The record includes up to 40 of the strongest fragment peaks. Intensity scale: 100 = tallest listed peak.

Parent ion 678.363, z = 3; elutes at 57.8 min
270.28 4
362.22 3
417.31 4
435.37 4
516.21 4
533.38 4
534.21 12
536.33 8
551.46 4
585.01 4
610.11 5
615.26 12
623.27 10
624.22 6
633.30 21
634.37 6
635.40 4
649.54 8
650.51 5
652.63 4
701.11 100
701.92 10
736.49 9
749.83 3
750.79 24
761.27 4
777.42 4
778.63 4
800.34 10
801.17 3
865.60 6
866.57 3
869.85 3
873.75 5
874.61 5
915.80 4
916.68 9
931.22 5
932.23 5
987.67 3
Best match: ATDFVVPGPGKVEISYTPR (confidence 99%)
PTMs: none
Formula: C93H145N23O28
Share of listed intensity explained: 68%
Bonds covered: 10 of 18
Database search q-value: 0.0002
Observed mass: 2032.067 Da
Order not fixed by the main ion series: A1-T2, G8-V12, Y16-R19
Explained peaks: y4 (536.33), y5 (623.27), y6 (736.49), y7 (865.60), y12²⁺ (652.63), y13²⁺ (701.11), y14²⁺ (750.79), y15²⁺ (800.34), y16²⁺ (873.75), y17²⁺ (931.22), b5 (534.21), b6 (633.30), b12²⁺ (585.01), b13²⁺ (649.54), b5-H2O (516.21), b6 M+1 (634.37), y7 M+1 (866.57)

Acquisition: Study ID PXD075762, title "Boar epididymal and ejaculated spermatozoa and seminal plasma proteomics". Species of origin: Sus scrofa domesticus. Recorded for this sample: strain: Pietrain; material: epididymal spermatozoa; health: mature fertile; fraction: gel band 18; extract: SDS extraction, SDS-PAGE in-gel tryptic digest. The digest was prepared with trypsin. The peptide ions were fragmented by CID; the mass spectrometer was LTQ Orbitrap Velos. Fragment masses are of low resolution, good to about 0.5 m/z.